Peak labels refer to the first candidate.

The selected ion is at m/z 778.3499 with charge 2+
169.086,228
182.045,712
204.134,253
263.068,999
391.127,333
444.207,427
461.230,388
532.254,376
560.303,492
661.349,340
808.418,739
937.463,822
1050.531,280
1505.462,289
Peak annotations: 204.134 y2+ | 263.068 b2+ | 391.127 b3+ | 444.207 y4-NH3+ | 461.230 y4+ | 560.303 y5+ | 661.349 y6+ | 808.418 y7+ | 937.463 y8+
Proposed peptides:
* DM(+15.99)QDIEFTVQEGK (confidence 0.99)
Elemental formula: C65H102N16O26S | Mass error: -1.2 ppm | Cleavages seen: 8 of 12 | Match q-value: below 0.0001 | From protein: pyruvate, phosphate dikinase (CHLRE_17g734548v5, A0A2K3CR97) | Residues: 400-412 | Neutral mass: 1554.685 Da

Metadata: Biological source: Chlamydomonas reinhardtii. The sample: material: soluble secretome of mating gametes; extract: SDS-PAGE gel slice, tryptic digest. The protease used was trypsin. Spectrometer: Orbitrap Fusion.